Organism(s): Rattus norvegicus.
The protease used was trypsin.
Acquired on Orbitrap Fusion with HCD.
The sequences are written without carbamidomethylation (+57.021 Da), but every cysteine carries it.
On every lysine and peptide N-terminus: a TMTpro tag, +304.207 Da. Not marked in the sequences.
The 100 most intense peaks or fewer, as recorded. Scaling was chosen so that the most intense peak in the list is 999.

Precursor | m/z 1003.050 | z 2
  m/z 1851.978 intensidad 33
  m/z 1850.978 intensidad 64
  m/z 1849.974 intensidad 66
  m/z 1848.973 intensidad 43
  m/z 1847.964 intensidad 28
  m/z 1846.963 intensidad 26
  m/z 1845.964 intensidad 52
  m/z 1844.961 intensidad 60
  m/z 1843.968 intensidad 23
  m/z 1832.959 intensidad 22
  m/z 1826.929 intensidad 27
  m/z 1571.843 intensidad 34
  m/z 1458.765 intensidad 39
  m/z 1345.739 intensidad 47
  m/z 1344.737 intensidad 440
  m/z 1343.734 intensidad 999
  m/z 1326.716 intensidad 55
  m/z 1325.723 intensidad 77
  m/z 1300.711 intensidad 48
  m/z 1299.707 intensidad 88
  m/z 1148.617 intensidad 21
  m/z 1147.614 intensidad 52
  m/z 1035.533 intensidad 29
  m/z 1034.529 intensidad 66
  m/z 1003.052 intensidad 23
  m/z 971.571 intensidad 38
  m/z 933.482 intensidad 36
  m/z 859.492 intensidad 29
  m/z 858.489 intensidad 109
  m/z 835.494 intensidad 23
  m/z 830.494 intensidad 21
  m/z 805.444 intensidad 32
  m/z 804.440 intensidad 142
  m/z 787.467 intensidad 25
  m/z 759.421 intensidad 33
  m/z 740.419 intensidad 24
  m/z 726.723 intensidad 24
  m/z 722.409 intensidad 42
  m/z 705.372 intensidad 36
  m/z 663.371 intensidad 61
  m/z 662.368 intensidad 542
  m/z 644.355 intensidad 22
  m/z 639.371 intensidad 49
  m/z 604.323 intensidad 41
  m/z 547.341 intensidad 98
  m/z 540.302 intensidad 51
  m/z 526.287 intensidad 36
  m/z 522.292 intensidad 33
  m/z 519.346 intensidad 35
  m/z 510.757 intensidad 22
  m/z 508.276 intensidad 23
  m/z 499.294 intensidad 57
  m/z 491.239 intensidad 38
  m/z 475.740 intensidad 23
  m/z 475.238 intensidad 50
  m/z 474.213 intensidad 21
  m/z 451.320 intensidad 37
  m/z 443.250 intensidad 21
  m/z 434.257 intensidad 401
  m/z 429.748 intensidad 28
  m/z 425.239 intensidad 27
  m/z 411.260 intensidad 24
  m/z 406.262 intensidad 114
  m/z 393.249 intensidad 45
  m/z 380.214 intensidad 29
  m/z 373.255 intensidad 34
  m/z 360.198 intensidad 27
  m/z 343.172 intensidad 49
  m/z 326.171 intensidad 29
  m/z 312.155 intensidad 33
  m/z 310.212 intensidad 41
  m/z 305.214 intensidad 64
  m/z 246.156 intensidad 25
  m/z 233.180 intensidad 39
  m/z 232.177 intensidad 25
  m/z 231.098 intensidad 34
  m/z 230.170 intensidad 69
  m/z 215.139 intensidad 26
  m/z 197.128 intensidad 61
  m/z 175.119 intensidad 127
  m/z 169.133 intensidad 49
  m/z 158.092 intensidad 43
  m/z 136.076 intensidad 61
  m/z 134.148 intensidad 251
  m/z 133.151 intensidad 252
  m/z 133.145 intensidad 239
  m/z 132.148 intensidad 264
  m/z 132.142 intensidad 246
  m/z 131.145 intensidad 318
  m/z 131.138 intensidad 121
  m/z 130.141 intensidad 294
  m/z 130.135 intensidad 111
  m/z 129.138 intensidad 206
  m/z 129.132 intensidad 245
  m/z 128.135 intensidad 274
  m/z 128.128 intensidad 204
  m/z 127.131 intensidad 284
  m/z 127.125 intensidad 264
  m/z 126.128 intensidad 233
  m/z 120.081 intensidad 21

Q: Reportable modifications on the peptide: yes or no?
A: None to report.

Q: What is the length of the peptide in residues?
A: It contains 15 residues.

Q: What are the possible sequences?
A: ELDPVLTEVTLMNAR [99%]

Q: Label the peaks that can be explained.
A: reporter ion = 126.128, reporter ion = 127.125, reporter ion = 127.131, reporter ion = 128.128, reporter ion = 128.135, reporter ion = 129.132, reporter ion = 129.138, reporter ion = 130.135, reporter ion = 130.141, reporter ion = 131.138, reporter ion = 131.145, reporter ion = 132.142, reporter ion = 132.148, reporter ion = 133.145, reporter ion = 133.151, reporter ion = 134.148, y1-NH3 = 158.092, int. PV-CO = 169.133, y1 = 175.119, int. PV = 197.128, int. LT = 215.139, int. TE = 231.098, y2 = 246.156, intact tag = 305.214, int. PVL = 310.212, int. DPV = 312.155, int. LDP = 326.171, y3-NH3 = 343.172, y3 = 360.198, a1 = 406.262, int. PVLT = 411.260, int. LDPV = 425.239, b1 = 434.257, int. VLTE = 443.250, y4-NH3 = 474.213, y4 = 491.239, a2 = 519.346, int. PVLTE = 540.302, b2 = 547.341, y5 = 604.323, int. PVLTEV = 639.371, b3-H2O = 644.355, b3 = 662.368, b3 13C = 663.371, y6 = 705.372, b4 = 759.421, y7 = 804.440, y7 13C = 805.444, a5 = 830.494, b5 = 858.489, b5 13C = 859.492, y8 = 933.482, b6 = 971.571, p++ = 1003.052, y9 = 1034.529, y9 13C = 1035.533, y10 = 1147.614, y10 13C = 1148.617, y12-H2O = 1325.723, y12-H2O 13C = 1326.716, y12 = 1343.734, y12 13C = 1344.737, y12 13C2 = 1345.739, y13 = 1458.765, y14 = 1571.843

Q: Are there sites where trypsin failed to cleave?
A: No.